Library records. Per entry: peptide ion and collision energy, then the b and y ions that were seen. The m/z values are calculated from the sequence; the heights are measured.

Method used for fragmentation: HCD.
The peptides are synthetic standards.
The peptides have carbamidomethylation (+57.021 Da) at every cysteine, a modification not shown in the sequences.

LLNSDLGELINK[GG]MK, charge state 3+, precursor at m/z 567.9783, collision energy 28
* 147.113 ... 80 "y1"
* 227.175 ... 320 "b2"
* 278.153 ... 140 "y2"
* 317.671 ... 30 "y4++"
* 341.218 ... 50 "b3"
* 374.213 ... 90 "y5++"
* 428.250 ... 10 "b4"
* 430.755 ... 80 "y6++"
* 495.276 ... 10 "y7++"
* 520.291 ... 150 "y3"
* 523.787 ... 50 "y8++"
* 543.277 ... 130 "b5"
* 580.329 ... 60 "y9++"
* 634.334 ... 1000 "y4"
* 637.842 ... 60 "y10++"
* 656.361 ... 50 "b6"
* 681.358 ... 180 "y11++"
* 712.891 ... 10 "b12++"
* 713.383 ... 70 "b7"
* 738.380 ... 610 "y12++"
* 747.418 ... 700 "y5"
* 794.922 ... 200 "y13++"
* 842.425 ... 380 "b8"
* 860.502 ... 310 "y6"
* 955.509 ... 140 "b9"
* 989.545 ... 100 "y7"
* 1046.566 ... 340 "y8"
* 1159.650 ... 80 "y9"
* 1274.677 ... 50 "y10"

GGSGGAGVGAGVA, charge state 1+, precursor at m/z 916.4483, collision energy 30
* 374.203 ... 148 "y5"
* 387.162 ... 333 "b6"
* 444.184 ... 500 "b7"
* 473.272 ... 222 "y6"
* 530.293 ... 333 "y7"
* 543.252 ... 1000 "b8"
* 600.274 ... 315 "b9"
* 671.311 ... 519 "b10"
* 728.332 ... 556 "b11"
* 827.401 ... 481 "b12"

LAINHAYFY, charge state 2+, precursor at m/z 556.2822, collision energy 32
* 182.081 ... 1000 "y1"
* 185.128 ... 290 "b2"
* 275.161 ... 20 "b5++"
* 310.679 ... 50 "b6++"
* 329.150 ... 490 "y2"
* 412.255 ... 20 "b4"
* 464.222 ... 20 "y7++"
* 549.314 ... 190 "b5"
* 620.352 ... 690 "b6"
* 700.309 ... 70 "y5"
* 783.415 ... 850 "b7"
* 814.352 ... 50 "y6"
* 927.436 ... 130 "y7"
* 930.483 ... 250 "b8"
* 998.473 ... 150 "y8"

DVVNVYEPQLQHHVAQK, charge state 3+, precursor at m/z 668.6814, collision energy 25
* 147.113 ... 10 "y1"
* 215.103 ... 520 "b2"
* 275.171 ... 20 "y2"
* 314.171 ... 150 "b3"
* 346.208 ... 40 "y3"
* 428.214 ... 170 "b4"
* 445.277 ... 20 "y4"
* 527.282 ... 130 "b5"
* 582.336 ... 20 "y5"
* 593.328 ... 500 "y10++"
* 657.849 ... 130 "y11++"
* 719.395 ... 30 "y6"
* 739.381 ... 1000 "y12++"
* 788.915 ... 340 "y13++"
* 845.937 ... 710 "y14++"
* 847.453 ... 20 "y7"
* 895.471 ... 370 "y15++"
* 960.537 ... 10 "y8"
* 1185.649 ... 70 "y10"

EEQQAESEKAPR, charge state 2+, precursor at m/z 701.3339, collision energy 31
* 259.092 ... 140 "b2"
* 272.172 ... 420 "y2"
* 343.209 ... 460 "y3"
* 387.151 ... 150 "b3"
* 471.304 ... 310 "y4"
* 508.262 ... 90 "y9++"
* 572.291 ... 430 "y10++"
* 586.247 ... 140 "b5"
* 600.346 ... 160 "y5"
* 636.813 ... 100 "y11++"
* 687.378 ... 670 "y6"
* 816.421 ... 710 "y7"
* 887.458 ... 1000 "y8"
* 1015.517 ... 640 "y9"
* 1143.575 ... 220 "y10"

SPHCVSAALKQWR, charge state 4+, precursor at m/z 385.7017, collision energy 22
* 161.579 ... 10 "b3++"
* 175.119 ... 40 "y1"
* 185.092 ... 30 "b2"
* 241.594 ... 30 "b4++"
* 245.132 ... 20 "y3++"
* 291.129 ... 70 "b5++"
* 291.508 ... 20 "y7+++"
* 309.180 ... 80 "y4++"
* 320.519 ... 50 "y8+++"
* 322.151 ... 30 "b3"
* 334.645 ... 100 "b6++"
* 361.198 ... 60 "y2"
* 365.722 ... 150 "y5++"
* 370.163 ... 20 "b7++"
* 401.240 ... 420 "y6++"
* 406.885 ... 50 "y10+++"
* 436.759 ... 720 "y7++"
* 452.572 ... 210 "y11+++"
* 455.896 ... 30 "b12+++"
* 480.275 ... 1000 "y8++"
* 482.182 ... 100 "b4"
* 484.922 ... 840 "y12+++"
* 489.257 ... 200 "y3"
* 529.809 ... 50 "y9++"
* 581.250 ... 50 "b5"
* 609.824 ... 100 "y10++"
* 617.352 ... 120 "y4"
* 668.282 ... 20 "b6"
* 678.354 ... 20 "y11++"
* 730.436 ... 40 "y5"
* 739.319 ... 10 "b7"
* 801.473 ... 20 "y6"
* 810.356 ... 20 "b8"

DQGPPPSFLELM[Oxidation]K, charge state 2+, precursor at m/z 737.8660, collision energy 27
* 147.113 ... 50 "y1"
* 244.093 ... 270 "b2"
* 294.148 ... 60 "y2"
* 301.114 ... 170 "b3"
* 398.167 ... 40 "b4"
* 407.232 ... 70 "y3"
* 490.760 ... 40 "y8++"
* 495.220 ... 40 "b5"
* 536.275 ... 80 "y4"
* 539.286 ... 270 "y9++"
* 587.812 ... 1000 "y10++"
* 616.323 ... 380 "y11++"
* 649.359 ... 50 "y5"
* 680.352 ... 10 "y12++"
* 796.427 ... 50 "y6"
* 883.459 ... 40 "y7"
* 939.457 ... 20 "b9"
* 980.512 ... 270 "y8"
* 1068.500 ... 10 "b10"
* 1077.565 ... 540 "y9"
* 1174.618 ... 180 "y10"
* 1231.639 ... 310 "y11"

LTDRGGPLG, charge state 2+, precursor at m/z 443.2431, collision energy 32
* 215.139 ... 50 "b2"
* 286.176 ... 40 "y3"
* 300.659 ... 40 "b6++"
* 349.185 ... 120 "b7++"
* 486.267 ... 20 "b4"
* 543.289 ... 10 "b5"
* 556.320 ... 70 "y6"
* 600.310 ... 1000 "b6"
* 671.347 ... 340 "y7"
* 697.363 ... 160 "b7"
* 772.395 ... 490 "y8"
* 810.447 ... 20 "b8"

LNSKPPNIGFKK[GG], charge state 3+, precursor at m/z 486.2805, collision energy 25
* 228.134 ... 210 "b2"
* 261.156 ... 80 "y1"
* 376.208 ... 20 "b7++"
* 389.251 ... 70 "y2"
* 410.737 ... 30 "y6++"
* 432.751 ... 20 "b8++"
* 461.261 ... 30 "b9++"
* 507.790 ... 580 "y8++"
* 536.319 ... 100 "y3"
* 571.838 ... 90 "y9++"
* 593.341 ... 350 "y4"
* 615.354 ... 740 "y10++"
* 637.367 ... 40 "b6"
* 672.375 ... 1000 "y11++"
* 706.425 ... 70 "y5"
* 751.410 ... 120 "b7"
* 917.520 ... 60 "y7"
* 1014.573 ... 320 "y8"

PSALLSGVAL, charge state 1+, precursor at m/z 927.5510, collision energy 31
* 185.092 ... 80 "b2"
* 256.129 ... 650 "b3"
* 369.213 ... 1000 "b4"
* 482.297 ... 430 "b5"
* 569.329 ... 150 "b6"
* 626.351 ... 270 "b7"
* 725.419 ... 400 "b8"
* 796.456 ... 230 "b9"